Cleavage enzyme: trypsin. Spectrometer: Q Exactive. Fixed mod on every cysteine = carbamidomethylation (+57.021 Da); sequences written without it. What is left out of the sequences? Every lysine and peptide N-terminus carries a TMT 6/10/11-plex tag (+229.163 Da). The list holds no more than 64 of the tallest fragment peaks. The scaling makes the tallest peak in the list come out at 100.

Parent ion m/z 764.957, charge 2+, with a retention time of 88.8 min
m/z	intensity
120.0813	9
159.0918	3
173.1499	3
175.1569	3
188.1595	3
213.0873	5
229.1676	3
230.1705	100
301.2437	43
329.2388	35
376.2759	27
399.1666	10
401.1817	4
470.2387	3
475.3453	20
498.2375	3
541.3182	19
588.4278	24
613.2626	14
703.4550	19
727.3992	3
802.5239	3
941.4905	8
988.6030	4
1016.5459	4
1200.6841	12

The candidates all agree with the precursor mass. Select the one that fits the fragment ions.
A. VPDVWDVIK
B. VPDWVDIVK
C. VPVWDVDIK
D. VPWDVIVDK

B, peptide VPDWVDIVK. b and y ions with a match: 8 for A, 11 for B, 4 for C and 6 for D.

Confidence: 0.99
Peak identities: 376.2759 [y1], 475.3453 [y2], 588.4278 [y3], 703.4550 [y4], 802.5239 [y5], 988.6030 [y6], 1200.6841 [y8], 329.2388 [b1], 541.3182 [b3], 727.3992 [b4], 941.4905 [b6], 301.2437 [a1], 213.0873 [internal PD], 399.1666 [internal PDW], 401.1817 [internal DWV], 498.2375 [internal PDWV], 613.2626 [internal PDWVD], 159.0918 [immonium W], 230.1705 [cleaved tag]